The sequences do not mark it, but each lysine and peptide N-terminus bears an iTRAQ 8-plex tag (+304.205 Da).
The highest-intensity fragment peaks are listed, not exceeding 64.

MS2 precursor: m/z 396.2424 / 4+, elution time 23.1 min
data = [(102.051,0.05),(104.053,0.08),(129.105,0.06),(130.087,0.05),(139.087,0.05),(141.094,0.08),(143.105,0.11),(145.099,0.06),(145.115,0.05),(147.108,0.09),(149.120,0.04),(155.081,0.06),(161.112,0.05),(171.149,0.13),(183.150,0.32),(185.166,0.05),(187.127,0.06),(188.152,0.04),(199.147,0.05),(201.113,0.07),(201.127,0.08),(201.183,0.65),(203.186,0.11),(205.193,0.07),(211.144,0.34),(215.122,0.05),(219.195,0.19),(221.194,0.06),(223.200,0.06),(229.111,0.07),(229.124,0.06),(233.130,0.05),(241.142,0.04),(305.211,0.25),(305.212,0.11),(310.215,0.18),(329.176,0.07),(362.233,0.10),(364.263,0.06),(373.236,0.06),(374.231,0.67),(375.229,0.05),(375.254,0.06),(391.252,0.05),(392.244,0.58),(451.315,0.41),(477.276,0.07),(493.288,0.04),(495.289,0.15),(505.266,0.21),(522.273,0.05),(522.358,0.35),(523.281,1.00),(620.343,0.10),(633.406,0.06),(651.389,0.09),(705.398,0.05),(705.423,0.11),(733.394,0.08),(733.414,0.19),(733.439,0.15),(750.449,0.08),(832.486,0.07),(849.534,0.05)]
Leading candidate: SMPLVVEAK (near certain, 99%)
Formula: C57[13C]14H124N16[15N]2O19S; Mass error: -1.0 ppm; Share of listed intensity explained: 55%; Bonds covered: 8 of 8; Source protein: Cobalamin biosynthesis protein CobQ (TEU_10145, A0A097QW14); Location: 148-156
Interpreted peaks: 102.05 is immonium E; 104.05 is immonium M; 171.15 is internal VV-CO; 183.15 is internal PL-CO; 199.15 is internal VV; 211.14 is internal PL; 305.21 is whole tag; 310.22 is internal PLV; 392.24 is b(1)+; 451.32 is y(1)+; 495.29 is a(2)+; 505.27 is b(2)-H2O+; 522.36 is y(2)+; 523.28 is b(2)+; 620.34 is b(3)+; 651.39 is y(3)+; 705.42 is a(4)+; 733.41 is b(4)+; 733.44 is y(4)-NH3+; 750.45 is y(4)+; 832.49 is b(5)+; 849.53 is y(5)+

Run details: The sample material stems from Thermococcus eurythermalis. Proteins were proteolysed with trypsin. Acquisition instrument: TripleTOF 5600.